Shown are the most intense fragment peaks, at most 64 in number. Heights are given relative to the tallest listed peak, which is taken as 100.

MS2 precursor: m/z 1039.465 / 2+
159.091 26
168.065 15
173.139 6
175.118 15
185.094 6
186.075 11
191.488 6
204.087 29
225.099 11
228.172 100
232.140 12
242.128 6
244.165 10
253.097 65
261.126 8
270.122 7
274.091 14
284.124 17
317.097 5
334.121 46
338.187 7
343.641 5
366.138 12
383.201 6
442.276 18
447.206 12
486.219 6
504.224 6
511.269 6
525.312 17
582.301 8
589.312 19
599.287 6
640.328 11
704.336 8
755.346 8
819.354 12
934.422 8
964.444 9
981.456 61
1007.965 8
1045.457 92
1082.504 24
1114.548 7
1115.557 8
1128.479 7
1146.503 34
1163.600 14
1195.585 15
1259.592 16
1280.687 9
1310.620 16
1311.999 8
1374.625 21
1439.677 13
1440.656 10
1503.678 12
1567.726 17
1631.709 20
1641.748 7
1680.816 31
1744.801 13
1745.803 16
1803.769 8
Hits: {"WM[+15.9949]LGAEDLTPEDDM[+15.9949]PIGR": "firm"}
Elemental formula: C88H136N22O32S2 | Theoretical neutral mass: 2076.9132 Da | Intensity explained: 52% | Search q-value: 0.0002 | Protein: Receptor-type tyrosine-protein phosphatase delta (PTPRD, P23468) | Position in protein: 269-286 | Organism: Homo sapiens | Precursor neutral mass: 2076.915 Da
Annotated peaks: 175.118 y(1) +R | 232.140 y(2) +G | 442.276 y(4) +PI | 589.312 y(5) +M[+15.9949] | 704.336 y(6) +D | 819.354 y(7) +D | 1045.457 y(9) +PE | 1146.503 y(10) +T | 1259.592 y(11) +L | 1374.625 y(12) +D | 1503.678 y(13) +E | 1631.709 y(15) +GA | 1744.801 y(16) +L | 334.121 b(2) +WM[+15.9949] | 447.206 b(3) +L | 504.224 b(4) +G | 525.312 y(5)-CH4SO | 981.456 y(9)-CH4SO | 1082.504 y(10)-CH4SO | 1195.585 y(11)-CH4SO | 1310.620 y(12)-CH4SO | 1567.726 y(15)-CH4SO | 270.122 b(2)-CH4SO | 486.219 b(4)-H2O | 511.269 b(5)-CH4SO | 159.091 immonium W | 1745.803 y(16) iso1

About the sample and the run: The sample comes from Homo sapiens. The digestion used trypsin. The experiment used HCD for fragmentation.